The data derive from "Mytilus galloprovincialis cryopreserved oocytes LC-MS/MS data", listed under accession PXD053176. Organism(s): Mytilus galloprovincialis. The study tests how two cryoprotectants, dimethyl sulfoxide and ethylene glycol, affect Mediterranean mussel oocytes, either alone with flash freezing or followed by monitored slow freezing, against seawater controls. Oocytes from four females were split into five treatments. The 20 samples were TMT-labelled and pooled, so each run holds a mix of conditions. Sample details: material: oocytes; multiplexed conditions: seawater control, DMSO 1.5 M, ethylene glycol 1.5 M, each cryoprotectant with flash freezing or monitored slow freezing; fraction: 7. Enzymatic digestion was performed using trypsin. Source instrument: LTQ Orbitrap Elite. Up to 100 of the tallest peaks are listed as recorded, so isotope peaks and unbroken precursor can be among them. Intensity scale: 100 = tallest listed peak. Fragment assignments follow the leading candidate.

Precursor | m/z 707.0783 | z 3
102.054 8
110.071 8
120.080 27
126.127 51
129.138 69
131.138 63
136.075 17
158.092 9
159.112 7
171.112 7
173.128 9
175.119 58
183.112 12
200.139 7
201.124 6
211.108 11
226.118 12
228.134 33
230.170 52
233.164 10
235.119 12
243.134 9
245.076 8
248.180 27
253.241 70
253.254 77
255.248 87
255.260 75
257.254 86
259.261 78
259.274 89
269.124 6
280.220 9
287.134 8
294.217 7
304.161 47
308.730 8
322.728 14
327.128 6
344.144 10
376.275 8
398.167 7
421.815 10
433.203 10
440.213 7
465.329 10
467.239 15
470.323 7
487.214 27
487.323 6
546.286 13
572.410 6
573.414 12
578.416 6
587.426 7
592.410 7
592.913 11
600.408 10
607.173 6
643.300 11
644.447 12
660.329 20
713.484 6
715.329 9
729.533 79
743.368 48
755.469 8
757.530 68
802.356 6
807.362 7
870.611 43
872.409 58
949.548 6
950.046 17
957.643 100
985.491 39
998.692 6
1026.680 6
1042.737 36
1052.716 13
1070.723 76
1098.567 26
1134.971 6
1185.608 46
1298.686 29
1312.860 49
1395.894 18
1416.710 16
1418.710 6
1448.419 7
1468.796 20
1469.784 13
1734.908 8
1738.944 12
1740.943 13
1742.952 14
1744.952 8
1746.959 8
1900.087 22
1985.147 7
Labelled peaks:
175.119: y1
304.161: y2
433.203: y3
546.286: y4
660.329: y5
807.362: y6
587.426: b1
294.217: b1(2+)
644.447: b2
322.728: b2(2+)
757.530: b3
870.611: b4
957.643: b5
1070.723: b6
592.410: b7(2+)
1312.860: b8
158.092: y1-NH3
287.134: y2-NH3
643.300: y5-NH3
743.368: y6-CH4SO
872.409: y7-CH4SO
985.491: y8-CH4SO
1185.608: y10-CH4SO
1298.686: y11-CH4SO
1468.796: y13-CH4SO
470.323: b5-H2O(2+)
1052.716: b6-H2O
1395.894: b9-CH4SO
729.533: a3
1042.737: a6
102.054: E immonium
230.170: whole tag
126.127: reporter
129.138: reporter
131.138: reporter
Candidate peptides:
1. [TMT6plex]-K[TMT6plex]GILSLLEM[Oxidation]NLEER, probability 99%
Modified residues: a TMT 6/10/11-plex tag on the N-terminus, a TMT 6/10/11-plex tag on K1 and oxidation on M9; Molecular formula: C87[13C]8H165N21[15N]2O28S; Calculated mass: 2118.2124 Da; Intensity explained: 50%; Bonds covered: 13 of 13; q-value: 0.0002; Neutral mass: 2118.213 Da